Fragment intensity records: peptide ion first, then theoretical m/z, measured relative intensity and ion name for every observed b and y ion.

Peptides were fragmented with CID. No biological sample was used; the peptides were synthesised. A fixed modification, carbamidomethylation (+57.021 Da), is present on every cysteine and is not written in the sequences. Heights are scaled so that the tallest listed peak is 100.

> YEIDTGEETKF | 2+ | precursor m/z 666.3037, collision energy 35
293.113	65	b2
294.181	13	y2
395.229	9	y3
406.197	13	b3
520.251	5	y9++
521.224	17	b4
524.271	10	y4
583.764	13	b10++
584.772	5	y10++
622.272	14	b5
653.314	4	y5
679.293	2	b6
710.336	21	y6
808.336	10	b7
811.383	26	y7
926.410	51	y8
937.379	11	b8
1038.426	25	b9
1039.494	100	y9
1166.521	12	b10
1168.537	3	y10

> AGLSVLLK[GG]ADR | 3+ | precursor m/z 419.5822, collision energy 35
129.066	4	b2
175.119	6	y1
242.150	7	b3
290.146	12	y2
302.164	59	y4++
329.182	4	b4
358.706	56	y5++
361.183	45	y3
428.250	4	b5
448.782	11	b8++
464.782	21	y7++
484.300	4	b9++
508.298	100	y8++
541.334	11	b6
564.840	58	y9++
593.351	43	y10++
603.321	20	y4
654.419	9	b7
716.405	7	y5
829.489	4	y6

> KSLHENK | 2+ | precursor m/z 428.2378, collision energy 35
147.113	6	y1
216.134	3	b2
261.156	49	y2
320.674	2	y5++
329.218	3	b3
355.185	8	b6++
364.190	12	y6++
390.198	10	y3
466.277	14	b4
527.257	16	y4
595.320	50	b5
640.341	19	y5
709.363	22	b6
727.373	100	y6